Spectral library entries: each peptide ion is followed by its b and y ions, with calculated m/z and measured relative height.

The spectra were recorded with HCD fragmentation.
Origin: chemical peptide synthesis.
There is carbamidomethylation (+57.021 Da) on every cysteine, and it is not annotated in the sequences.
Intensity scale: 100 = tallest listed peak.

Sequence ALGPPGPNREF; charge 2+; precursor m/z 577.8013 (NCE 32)
166.086	4	y1
185.128	8	b2
242.150	5	b3
339.203	2	b4
408.704	23	y7++
451.230	1	y3
457.230	69	y8++
485.741	7	y9++
662.326	12	y5
719.347	22	y6
816.400	100	y7
913.453	10	y8
970.474	27	y9

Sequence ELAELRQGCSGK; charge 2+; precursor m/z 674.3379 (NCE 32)
147.113	32	y1
204.134	44	y2
243.134	53	b2
291.166	45	y3
314.171	17	b3
443.214	14	b4
451.197	14	y4
453.235	30	y8++
508.218	22	y5
517.756	44	y9++
553.275	75	y10++
609.817	58	y11++
636.277	11	y6
712.399	15	b6
792.378	40	y7
840.457	4	b7
897.479	10	b8
905.462	54	y8
1034.505	96	y9
1057.510	21	b9
1105.542	100	y10
1144.542	13	b10
1201.563	30	b11

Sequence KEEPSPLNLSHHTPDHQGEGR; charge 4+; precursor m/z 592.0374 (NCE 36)
175.119	28	y1
232.140	45	y2
258.145	17	b2
342.165	27	y6++
387.187	28	b3
418.204	87	y4
448.204	12	y8++
498.728	16	y9++
546.263	57	y5
567.258	18	y10++
571.272	48	b5
598.959	30	y16+++
635.787	12	y11++
679.303	17	y12++
683.322	81	y6
735.845	21	y13++
781.409	24	b7
792.867	33	y14++
798.349	11	y7
841.910	9	b15++
849.409	10	y15++
895.402	100	y8
897.935	43	y16++
941.451	21	y17++
989.978	16	y18++
996.449	33	y9
1133.508	24	y10

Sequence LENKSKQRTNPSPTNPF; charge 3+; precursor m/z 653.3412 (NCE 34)
166.086	2	y1
243.134	10	b2
263.139	100	y2
357.177	3	b3
377.182	3	y3
485.272	3	b4
572.304	3	b5
600.328	6	b10++
648.855	4	b11++
692.371	21	b12++
693.860	1	y12++
740.897	3	b13++
791.421	9	b14++
801.423	2	y14++
848.442	37	b15++
984.559	2	b8
1199.649	6	b10
1383.734	3	b12

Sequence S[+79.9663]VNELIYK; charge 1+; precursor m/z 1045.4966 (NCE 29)
310.176	38	y2
423.260	70	y3
510.160	51	b4
536.344	70	y4
623.244	100	b5
736.328	59	b6
779.430	53	y6
878.498	56	y7

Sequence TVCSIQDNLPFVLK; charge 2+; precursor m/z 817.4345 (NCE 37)
147.113	18	y1
201.123	43	b2
260.197	28	y2
359.265	18	y3
361.154	26	b3
448.186	4	b4
506.334	6	y4
603.386	100	y5
716.471	11	y6
830.513	13	y7
945.540	17	y8
1031.483	2	b9
1073.599	16	y9
1186.683	7	y10
1273.715	7	y11
1433.746	4	y12